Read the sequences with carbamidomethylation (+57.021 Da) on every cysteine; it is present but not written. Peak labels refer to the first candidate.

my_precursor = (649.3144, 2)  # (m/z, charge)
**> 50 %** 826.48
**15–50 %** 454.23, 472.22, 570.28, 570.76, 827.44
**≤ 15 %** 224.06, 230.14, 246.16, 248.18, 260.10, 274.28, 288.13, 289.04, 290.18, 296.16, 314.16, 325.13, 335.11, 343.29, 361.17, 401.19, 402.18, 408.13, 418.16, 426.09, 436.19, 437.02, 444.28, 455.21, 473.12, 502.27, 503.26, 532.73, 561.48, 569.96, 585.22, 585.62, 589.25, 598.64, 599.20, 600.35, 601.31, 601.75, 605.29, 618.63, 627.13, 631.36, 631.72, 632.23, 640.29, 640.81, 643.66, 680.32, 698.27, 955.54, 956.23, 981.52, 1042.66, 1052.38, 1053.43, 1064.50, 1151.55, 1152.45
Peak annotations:
246.16 y2
503.26 y5
600.35 y6
826.48 y8
955.54 y9
570.28 y11++
343.29 b4
472.22 b5
698.27 b7
1052.38 b11
1151.55 b12
325.13 b4-H2O
454.23 b5-H2O
680.32 b7-H2O
640.29 p-H2O++
473.12 b5 isotope
601.31 y6 isotope
827.44 y8 isotope
1152.45 b12 isotope
Peptide: TGPSEPEPAGEVK
Confidence: 99%
Chemical formula: C55H88N14O22; Theoretical neutral mass: 1296.6198 Da; Explained intensity: 69%; Bond coverage: 7 of 12; Protein: RanBD1 domain-containing protein (AB1Y20_021016, A0AB34JL32); Precursor neutral mass: 1296.614 Da; Residues whose order the peaks leave open: T1-G2, P3-S4, P6-E7, A9-E11

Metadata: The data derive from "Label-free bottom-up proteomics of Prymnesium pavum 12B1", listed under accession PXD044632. The origin of the sample is Prymnesium parvum. Sample details: strain: 12B1; material: lyophilized cell pellet; extract: tryptic peptides (urea/SDS lysate). Peptides were generated by digestion with trypsin. Spectra from Orbitrap Fusion, fragmentation method CID. Fragment m/z values are accurate only to about 0.5.